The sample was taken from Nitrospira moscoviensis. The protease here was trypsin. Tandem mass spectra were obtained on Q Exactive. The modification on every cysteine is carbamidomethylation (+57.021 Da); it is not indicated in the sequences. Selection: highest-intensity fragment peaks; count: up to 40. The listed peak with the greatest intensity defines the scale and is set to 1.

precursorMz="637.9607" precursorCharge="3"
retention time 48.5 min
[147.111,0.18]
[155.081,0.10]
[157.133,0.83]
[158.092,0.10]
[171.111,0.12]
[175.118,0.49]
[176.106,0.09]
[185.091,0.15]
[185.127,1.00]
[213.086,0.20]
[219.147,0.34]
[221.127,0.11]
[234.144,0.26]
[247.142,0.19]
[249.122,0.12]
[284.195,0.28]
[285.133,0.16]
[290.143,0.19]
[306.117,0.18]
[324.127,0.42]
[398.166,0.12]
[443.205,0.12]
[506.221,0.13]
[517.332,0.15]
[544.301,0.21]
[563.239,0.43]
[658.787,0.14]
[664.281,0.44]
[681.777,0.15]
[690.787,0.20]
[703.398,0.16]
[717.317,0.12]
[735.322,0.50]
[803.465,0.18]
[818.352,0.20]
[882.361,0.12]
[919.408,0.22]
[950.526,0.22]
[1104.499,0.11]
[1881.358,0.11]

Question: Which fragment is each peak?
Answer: 175.118 -> y1 +R, 290.143 -> y2 +D, 506.221 -> y4 +SE, 563.239 -> y5 +G, 664.281 -> y6 +T, 735.322 -> y7 +A, 882.361 -> y8 +M[Oxidation], 690.787 -> y13^2, 185.127 -> b2 +AI, 284.195 -> b3 +V, 158.092 -> y1-NH3, 717.317 -> y7-H2O, 919.408 -> y9-CH4SO, 658.787 -> y13-CH4SO^2, 681.777 -> y13-H2O^2, 157.133 -> a2, 185.091 -> internal PD-CO, 213.086 -> internal PD, 219.147 -> internal VF-CO, 221.127 -> internal FT-CO, 247.142 -> internal VF, 249.122 -> internal FT, 398.166 -> internal PDGQ

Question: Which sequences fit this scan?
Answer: AIVFTPDGQTM[Oxidation]ATGSEDR - 0.99

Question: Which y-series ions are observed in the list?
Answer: y1, y2, y4, y5, y6, y7, y8 and y13.

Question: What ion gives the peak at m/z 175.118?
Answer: Assignment for m/z 175.118: y1, i.e. the last residue (R), charge 1+.